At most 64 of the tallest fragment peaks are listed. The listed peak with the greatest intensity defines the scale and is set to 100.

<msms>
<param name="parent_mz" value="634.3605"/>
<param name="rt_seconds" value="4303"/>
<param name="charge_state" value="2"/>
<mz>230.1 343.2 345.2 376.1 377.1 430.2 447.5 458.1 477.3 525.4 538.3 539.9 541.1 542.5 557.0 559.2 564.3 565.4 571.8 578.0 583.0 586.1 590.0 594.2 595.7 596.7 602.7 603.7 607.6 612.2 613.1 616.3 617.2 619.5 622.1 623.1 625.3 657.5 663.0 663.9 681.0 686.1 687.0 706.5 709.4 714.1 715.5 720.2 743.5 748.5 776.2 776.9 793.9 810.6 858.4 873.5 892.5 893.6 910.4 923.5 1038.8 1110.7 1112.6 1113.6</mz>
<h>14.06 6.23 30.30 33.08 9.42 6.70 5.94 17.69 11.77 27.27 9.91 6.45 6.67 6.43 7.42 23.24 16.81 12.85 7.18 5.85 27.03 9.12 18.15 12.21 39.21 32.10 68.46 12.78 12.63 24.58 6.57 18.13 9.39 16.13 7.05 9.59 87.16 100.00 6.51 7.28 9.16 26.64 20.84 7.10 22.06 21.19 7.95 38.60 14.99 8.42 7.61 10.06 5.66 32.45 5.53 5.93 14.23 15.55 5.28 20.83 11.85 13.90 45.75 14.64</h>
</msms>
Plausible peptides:
1) (tmt)-DLTALC(mmts)K(tmt), probability 0.95
Mods: a TMT 6/10/11-plex tag on the N-terminus, methylthio (MMTS) blocking on C6 and a TMT 6/10/11-plex tag on K7
Elemental formula: C49[13C]8H100N10[15N]2O15S2
Error: -1.4 ppm
Backbone bonds with an ion: 5 of 6
Protein's organism: Homo sapiens
Neutral mass: 1266.706 Da
What each peak is: b1 at 345.2, y1 at 376.1, y1 isotope at 377.1, a2 at 430.2, b2 at 458.1, y2 at 525.4, b3-18 at 541.1, b3 at 559.2, b4-18 at 612.2, b4-18 isotope at 613.1, precursor-18^2 at 625.3, y4 at 709.4, a5 at 715.5, b5 at 743.5, y5 at 810.6, b6 at 892.5, y6 at 923.5

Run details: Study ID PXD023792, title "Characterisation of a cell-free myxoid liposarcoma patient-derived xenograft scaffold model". Species: Homo sapiens. Sample conditions: material: decellularised tumour scaffold; clinical group: myxoid liposarcoma. Digestion protease: trypsin. The measurements used Orbitrap Fusion as the mass spectrometer and CID for fragmentation. The fragment scans are low resolution (about ±0.5 m/z).